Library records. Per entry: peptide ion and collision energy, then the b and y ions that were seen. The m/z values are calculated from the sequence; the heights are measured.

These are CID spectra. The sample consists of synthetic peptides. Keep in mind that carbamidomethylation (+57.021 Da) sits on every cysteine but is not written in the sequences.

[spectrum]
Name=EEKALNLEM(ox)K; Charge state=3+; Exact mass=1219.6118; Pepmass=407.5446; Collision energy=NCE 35
| 147.113 | 7 | y1
| 194.097 | 1 | b3²⁺
| 212.099 | 4 | y3²⁺
| 259.092 | 2 | b2
| 268.641 | 41 | y4²⁺
| 286.158 | 1 | b5²⁺
| 294.148 | 40 | y2
| 325.663 | 59 | y5²⁺
| 343.179 | 2 | b6²⁺
| 382.205 | 8 | y6²⁺
| 387.187 | 2 | b3
| 423.191 | 100 | y3
| 458.225 | 1 | b4
| 464.243 | 1 | b8²⁺
| 481.771 | 9 | y8²⁺
| 536.275 | 88 | y4
| 546.292 | 3 | y9²⁺
| 571.309 | 2 | b5
| 650.318 | 40 | y5
| 685.352 | 2 | b6
| 763.402 | 1 | y6
| 798.436 | 1 | b7

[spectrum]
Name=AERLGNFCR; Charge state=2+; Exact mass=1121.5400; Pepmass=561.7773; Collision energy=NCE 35
| 175.119 | 14 | y1
| 201.087 | 7 | b2
| 264.150 | 2 | b5²⁺
| 321.172 | 2 | b6²⁺
| 327.145 | 7 | y5²⁺
| 335.150 | 8 | y2
| 357.188 | 13 | b3
| 394.706 | 6 | b7²⁺
| 461.737 | 100 | y7²⁺
| 470.272 | 8 | b4
| 482.218 | 14 | y3
| 526.259 | 20 | y8²⁺
| 527.294 | 17 | b5
| 596.261 | 5 | y4
| 641.337 | 6 | b6
| 653.282 | 17 | y5
| 766.366 | 31 | y6
| 788.405 | 9 | b7
| 922.468 | 6 | y7
| 948.436 | 26 | b8
| 1051.510 | 1 | y8

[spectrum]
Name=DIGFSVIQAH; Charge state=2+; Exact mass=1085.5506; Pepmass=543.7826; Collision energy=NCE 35
| 156.077 | 2 | y1
| 227.114 | 3 | y2
| 229.118 | 23 | b2
| 284.166 | 1 | y5²⁺
| 286.140 | 15 | b3
| 327.682 | 1 | y6²⁺
| 355.172 | 12 | y3
| 401.216 | 2 | y7²⁺
| 429.727 | 9 | y8²⁺
| 433.208 | 29 | b4
| 468.257 | 41 | y4
| 486.269 | 2 | y9²⁺
| 520.240 | 10 | b5
| 567.325 | 19 | y5
| 619.309 | 19 | b6
| 654.357 | 80 | y6
| 732.393 | 13 | b7
| 801.425 | 12 | y7
| 858.447 | 100 | y8
| 860.451 | 7 | b8
| 931.488 | 3 | b9
| 971.531 | 1 | y9

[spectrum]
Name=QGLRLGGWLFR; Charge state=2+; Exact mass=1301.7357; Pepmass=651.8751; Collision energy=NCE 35
| 186.087 | 1 | b2
| 299.171 | 6 | b3
| 313.193 | 2 | b6²⁺
| 322.187 | 16 | y2
| 368.200 | 2 | y6²⁺
| 435.271 | 27 | y3
| 455.272 | 16 | b4
| 491.285 | 14 | b9²⁺
| 502.793 | 11 | y8²⁺
| 559.335 | 14 | y9²⁺
| 564.819 | 8 | b10²⁺
| 568.357 | 7 | b5
| 587.846 | 23 | y10²⁺
| 621.351 | 29 | y4
| 625.378 | 24 | b6
| 678.372 | 20 | y5
| 682.399 | 11 | b7
| 735.394 | 100 | y6
| 848.478 | 88 | y7
| 868.479 | 32 | b8
| 981.563 | 60 | b9
| 1004.579 | 1 | y8
| 1117.663 | 1 | y9
| 1128.631 | 85 | b10
| 1174.684 | 3 | y10

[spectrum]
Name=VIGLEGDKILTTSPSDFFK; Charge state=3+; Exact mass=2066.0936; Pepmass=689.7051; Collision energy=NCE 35
| 213.160 | 3 | b2
| 221.128 | 1 | y3²⁺
| 270.181 | 2 | b3
| 294.181 | 1 | y2
| 322.158 | 1 | y5²⁺
| 370.684 | 7 | y6²⁺
| 383.265 | 3 | b4
| 406.729 | 1 | b8²⁺
| 414.200 | 3 | y7²⁺
| 441.250 | 2 | y3
| 463.271 | 3 | b9²⁺
| 512.308 | 7 | b5
| 515.248 | 7 | y9²⁺
| 519.813 | 7 | b10²⁺
| 556.277 | 3 | y4
| 569.329 | 2 | b6
| 570.337 | 7 | b11²⁺
| 571.790 | 3 | y10²⁺
| 620.861 | 6 | b12²⁺
| 628.332 | 7 | y11²⁺
| 643.309 | 4 | y5
| 664.377 | 10 | b13²⁺
| 692.380 | 1 | y12²⁺
| 740.361 | 58 | y6
| 749.893 | 2 | y13²⁺
| 756.419 | 1 | b15²⁺
| 778.404 | 16 | y14²⁺
| 812.451 | 5 | b8
| 813.933 | 3 | b16²⁺
| 827.393 | 23 | y7
| 842.925 | 13 | y15²⁺
| 887.467 | 5 | b17²⁺
| 899.467 | 4 | y16²⁺
| 925.535 | 13 | b9
| 927.978 | 100 | y17²⁺
| 928.441 | 100 | y8
| 961.001 | 5 | b18²⁺
| 984.520 | 3 | y18²⁺
| 1029.489 | 15 | y9
| 1038.619 | 9 | b10
| 1139.667 | 4 | b11
| 1142.573 | 2 | y10
| 1240.715 | 1 | b12
| 1255.657 | 1 | y11
| 1327.747 | 1 | b13
| 1383.752 | 1 | y12
| 1511.832 | 1 | b15

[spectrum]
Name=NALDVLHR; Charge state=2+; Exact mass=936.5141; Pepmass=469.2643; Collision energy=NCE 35
| 175.119 | 9 | y1
| 186.087 | 17 | b2
| 262.669 | 3 | y4²⁺
| 299.171 | 28 | b3
| 312.178 | 22 | y2
| 320.182 | 3 | y5²⁺
| 376.724 | 50 | y6²⁺
| 382.208 | 1 | b7²⁺
| 412.243 | 24 | y7²⁺
| 414.198 | 15 | b4
| 425.262 | 32 | y3
| 513.267 | 8 | b5
| 524.330 | 34 | y4
| 626.351 | 5 | b6
| 639.357 | 100 | y5
| 752.441 | 67 | y6
| 763.410 | 11 | b7
| 823.478 | 3 | y7

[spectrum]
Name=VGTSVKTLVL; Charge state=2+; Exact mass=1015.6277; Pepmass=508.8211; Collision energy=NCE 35
| 157.097 | 2 | b2
| 231.170 | 15 | y2
| 258.145 | 4 | b3
| 344.254 | 2 | y3
| 345.177 | 4 | b4
| 380.252 | 3 | y7²⁺
| 393.740 | 7 | b8²⁺
| 430.776 | 14 | y8²⁺
| 443.274 | 100 | b9²⁺
| 444.245 | 21 | b5
| 445.302 | 5 | y4
| 459.287 | 2 | y9²⁺
| 572.340 | 9 | b6
| 573.397 | 23 | y5
| 672.465 | 12 | y6
| 673.388 | 4 | b7
| 759.497 | 11 | y7
| 786.472 | 45 | b8
| 860.545 | 7 | y8
| 885.540 | 87 | b9
| 917.567 | 4 | y9

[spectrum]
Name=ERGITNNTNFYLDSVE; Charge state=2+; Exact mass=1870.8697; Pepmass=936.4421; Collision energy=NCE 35
| 286.151 | 2 | b2
| 334.161 | 4 | y3
| 343.172 | 2 | b3
| 443.723 | 1 | b8²⁺
| 449.188 | 11 | y4
| 456.257 | 12 | b4
| 557.304 | 9 | b5
| 562.272 | 19 | y5
| 574.278 | 1 | b10²⁺
| 655.810 | 3 | b11²⁺
| 671.347 | 11 | b6
| 712.352 | 12 | b12²⁺
| 725.335 | 47 | y6
| 769.865 | 46 | b13²⁺
| 785.390 | 13 | b7
| 813.381 | 37 | b14²⁺
| 862.916 | 100 | b15²⁺
| 871.921 | 2 | y15²⁺
| 872.404 | 20 | y7
| 886.438 | 23 | b8
| 986.447 | 7 | y8
| 1000.481 | 36 | b9
| 1087.494 | 5 | y9
| 1147.549 | 85 | b10
| 1201.537 | 8 | y10
| 1310.612 | 61 | b11
| 1315.580 | 17 | y11
| 1416.628 | 13 | y12
| 1423.696 | 53 | b12
| 1529.712 | 1 | y13
| 1538.723 | 23 | b13
| 1586.733 | 6 | y14
| 1625.755 | 6 | b14
| 1724.824 | 1 | b15

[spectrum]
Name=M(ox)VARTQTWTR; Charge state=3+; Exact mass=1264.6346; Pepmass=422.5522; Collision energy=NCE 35
| 175.119 | 1 | y1
| 231.627 | 1 | y3²⁺
| 237.628 | 2 | b4²⁺
| 247.111 | 8 | b2
| 276.167 | 4 | y2
| 282.150 | 2 | y4²⁺
| 288.152 | 2 | b5²⁺
| 318.148 | 2 | b3
| 346.180 | 1 | y5²⁺
| 352.181 | 4 | b6²⁺
| 402.705 | 7 | b7²⁺
| 462.246 | 7 | y3
| 474.754 | 6 | y7²⁺
| 495.745 | 1 | b8²⁺
| 510.273 | 100 | y8²⁺
| 546.269 | 1 | b9²⁺
| 559.807 | 14 | y9²⁺
| 563.294 | 9 | y4
| 575.297 | 1 | b5
| 691.352 | 1 | y5
| 703.356 | 1 | b6
| 792.400 | 1 | y6
| 804.403 | 1 | b7

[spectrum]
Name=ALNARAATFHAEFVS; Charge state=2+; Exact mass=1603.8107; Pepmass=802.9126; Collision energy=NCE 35
| 299.171 | 1 | b3
| 352.187 | 1 | y3
| 370.208 | 1 | b4
| 385.219 | 1 | b8²⁺
| 469.224 | 2 | y8²⁺
| 481.229 | 1 | y4
| 504.743 | 1 | y9²⁺
| 526.310 | 2 | b5
| 527.283 | 11 | b10²⁺
| 540.261 | 1 | y10²⁺
| 552.266 | 4 | y5
| 562.802 | 16 | b11²⁺
| 597.347 | 2 | b6
| 618.312 | 5 | y11²⁺
| 627.323 | 53 | b12²⁺
| 668.384 | 5 | b7
| 689.325 | 6 | y6
| 700.857 | 100 | b13²⁺
| 710.852 | 2 | y13²⁺
| 750.391 | 83 | b14²⁺
| 767.394 | 4 | y14²⁺
| 769.432 | 5 | b8
| 836.394 | 2 | y7
| 916.500 | 12 | b9
| 937.441 | 2 | y8
| 1008.479 | 1 | y9
| 1053.559 | 8 | b10
| 1079.516 | 1 | y10
| 1124.596 | 4 | b11
| 1235.617 | 1 | y11
| 1253.639 | 1 | b12
| 1306.654 | 1 | y12
| 1400.707 | 1 | b13
| 1420.697 | 1 | y13
| 1499.775 | 1 | b14

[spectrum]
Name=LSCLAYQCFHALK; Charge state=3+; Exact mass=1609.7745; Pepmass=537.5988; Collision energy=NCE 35
| 166.121 | 1 | y3²⁺
| 201.123 | 6 | b2
| 260.197 | 4 | y2
| 308.184 | 1 | y5²⁺
| 331.234 | 2 | y3
| 361.154 | 4 | b3
| 388.200 | 1 | y6²⁺
| 452.229 | 4 | y7²⁺
| 468.293 | 2 | y4
| 474.238 | 4 | b4
| 533.761 | 1 | y8²⁺
| 545.275 | 2 | b5
| 569.279 | 13 | y9²⁺
| 615.361 | 2 | y5
| 625.821 | 13 | y10²⁺
| 676.300 | 3 | b11²⁺
| 705.836 | 100 | y11²⁺
| 708.339 | 1 | b6
| 732.842 | 2 | b12²⁺
| 749.352 | 56 | y12²⁺
| 775.392 | 4 | y6
| 836.397 | 1 | b7
| 903.451 | 2 | y7
| 996.428 | 1 | b8
| 1066.514 | 1 | y8
| 1137.551 | 1 | y9
| 1250.635 | 1 | y10
| 1351.592 | 1 | b11

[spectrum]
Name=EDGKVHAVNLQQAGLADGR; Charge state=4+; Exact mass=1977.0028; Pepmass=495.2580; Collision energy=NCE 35
| 174.087 | 1 | y3²⁺
| 175.119 | 2 | y1
| 209.606 | 5 | y4²⁺
| 232.140 | 10 | y2
| 246.457 | 1 | b7³⁺
| 265.134 | 1 | b5²⁺
| 266.148 | 10 | y5²⁺
| 279.480 | 1 | b8³⁺
| 294.659 | 12 | y6²⁺
| 302.098 | 1 | b3
| 317.495 | 1 | b9³⁺
| 330.177 | 8 | y7²⁺
| 347.167 | 28 | y3
| 355.189 | 3 | b10³⁺
| 369.182 | 1 | b7²⁺
| 394.206 | 12 | y8²⁺
| 397.875 | 30 | b11³⁺
| 418.204 | 94 | y4
| 440.562 | 82 | b12³⁺
| 464.241 | 62 | b13³⁺
| 483.248 | 60 | b14³⁺
| 516.946 | 1 | y15³⁺
| 520.943 | 78 | b15³⁺
| 529.262 | 2 | b5
| 531.289 | 24 | y5
| 532.280 | 14 | b10²⁺
| 544.622 | 16 | b16³⁺
| 571.799 | 7 | y11²⁺
| 578.652 | 8 | y17³⁺
| 588.310 | 99 | y6
| 596.309 | 21 | b11²⁺
| 616.994 | 3 | y18³⁺
| 621.333 | 6 | y12²⁺
| 656.852 | 6 | y13²⁺
| 659.347 | 21 | y7
| 660.339 | 70 | b12²⁺
| 666.321 | 1 | b6
| 695.857 | 32 | b13²⁺
| 724.368 | 100 | b14²⁺
| 725.381 | 32 | y14²⁺
| 737.358 | 1 | b7
| 780.910 | 16 | b15²⁺
| 787.406 | 7 | y8
| 816.429 | 1 | b16²⁺
| 836.426 | 1 | b8
| 867.474 | 1 | y17²⁺
| 873.942 | 1 | b17²⁺
| 902.453 | 1 | b18²⁺
| 915.464 | 1 | y9
| 924.987 | 1 | y18²⁺
| 1063.553 | 1 | b10
| 1191.612 | 1 | b11

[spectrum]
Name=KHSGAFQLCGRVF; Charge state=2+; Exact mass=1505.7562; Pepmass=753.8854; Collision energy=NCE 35
| 265.155 | 1 | y2
| 266.161 | 3 | b2
| 353.193 | 2 | b3
| 376.200 | 1 | y6²⁺
| 410.215 | 1 | b4
| 421.256 | 1 | y3
| 435.235 | 1 | b8²⁺
| 440.229 | 1 | y7²⁺
| 478.277 | 3 | y4
| 481.252 | 1 | b5
| 515.250 | 1 | b9²⁺
| 549.282 | 1 | y9²⁺
| 577.792 | 1 | y10²⁺
| 621.812 | 5 | b11²⁺
| 628.320 | 3 | b6
| 638.308 | 6 | y5
| 671.346 | 13 | b12²⁺
| 689.838 | 100 | y12²⁺
| 751.392 | 1 | y6
| 756.379 | 1 | b7
| 869.463 | 2 | b8
| 879.451 | 5 | y7
| 1026.519 | 7 | y8
| 1029.493 | 2 | b9
| 1086.515 | 1 | b10
| 1097.556 | 3 | y9
| 1154.578 | 15 | y10
| 1241.609 | 29 | y11
| 1242.616 | 14 | b11
| 1341.684 | 1 | b12
| 1378.668 | 2 | y12